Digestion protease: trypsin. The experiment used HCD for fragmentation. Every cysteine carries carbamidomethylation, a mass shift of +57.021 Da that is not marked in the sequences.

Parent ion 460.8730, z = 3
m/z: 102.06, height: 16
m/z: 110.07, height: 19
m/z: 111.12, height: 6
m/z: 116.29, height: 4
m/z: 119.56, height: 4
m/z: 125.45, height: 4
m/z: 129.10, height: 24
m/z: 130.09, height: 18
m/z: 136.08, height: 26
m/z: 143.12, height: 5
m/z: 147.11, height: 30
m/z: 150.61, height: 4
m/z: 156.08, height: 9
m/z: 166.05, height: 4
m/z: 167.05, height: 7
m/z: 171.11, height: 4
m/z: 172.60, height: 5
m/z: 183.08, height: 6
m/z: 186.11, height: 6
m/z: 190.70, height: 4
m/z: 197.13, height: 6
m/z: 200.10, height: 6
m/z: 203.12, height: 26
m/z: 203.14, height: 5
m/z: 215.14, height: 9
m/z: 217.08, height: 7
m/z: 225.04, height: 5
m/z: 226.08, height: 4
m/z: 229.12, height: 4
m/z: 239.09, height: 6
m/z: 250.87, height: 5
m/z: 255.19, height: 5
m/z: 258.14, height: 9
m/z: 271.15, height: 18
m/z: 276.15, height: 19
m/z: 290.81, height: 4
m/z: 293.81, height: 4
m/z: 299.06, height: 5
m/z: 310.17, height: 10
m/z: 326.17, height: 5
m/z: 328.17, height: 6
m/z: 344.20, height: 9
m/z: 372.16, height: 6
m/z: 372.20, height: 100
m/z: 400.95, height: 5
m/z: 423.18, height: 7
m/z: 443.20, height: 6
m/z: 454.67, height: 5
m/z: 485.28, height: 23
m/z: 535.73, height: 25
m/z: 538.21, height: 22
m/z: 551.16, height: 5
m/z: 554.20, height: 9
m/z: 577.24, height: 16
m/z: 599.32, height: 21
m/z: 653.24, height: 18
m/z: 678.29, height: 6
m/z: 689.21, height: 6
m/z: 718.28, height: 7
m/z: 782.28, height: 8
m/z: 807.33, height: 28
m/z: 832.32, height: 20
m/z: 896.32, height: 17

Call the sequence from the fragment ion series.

Precursor m/z 460.8730, charge 3+, neutral mass 1379.597 Da.

Starting from water plus a proton (19.018), the y series reads from the C-terminus:
y1 147.11: +128.09 = K
y2 276.15: +129.04 = E
y3 423.18: +147.03 = M(+15.99)
y4 538.21: +115.03 = D
y5 653.24: +115.03 = D
y6 782.28: +129.04 = E
y7 896.32: +114.04 = N
Last y ion to whole peptide (MH+): 484.28 = a gap of unknown composition

b ladder, read from the N-terminal end, beginning with a proton (1.007):
b2 271.15: +270.14 = a gap that may be N + R (this step gives no order)
b3 372.20: +101.05 = T
b4 485.28: +113.08 = L/I
b5 599.32: +114.04 = N

Reading, N- to C-terminus: (270.14 Da)TLNEDDM[Oxidation]EK (unresolved stretches are given as masses). L is written for L/I.

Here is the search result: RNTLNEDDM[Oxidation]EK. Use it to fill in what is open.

The gap of 270.14 is RN, calculated 270.144.
Total: 1379.599 Da calculated, 1379.597 Da from the precursor.

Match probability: 99%
Peak labels: 147.11 y1, 276.15 y2, 423.18 y3, 538.21 y4, 653.24 y5, 782.28 y6, 896.32 y7, 271.15 b2, 372.20 b3, 485.28 b4, 599.32 b5, 129.10 y1-H2O, 130.09 y1-NH3, 258.14 y2-H2O, 718.28 y6-CH4SO, 832.32 y7-CH4SO, 344.20 a3, 197.13 int(TL-H2O), 215.14 int(TL), 102.06 immonium E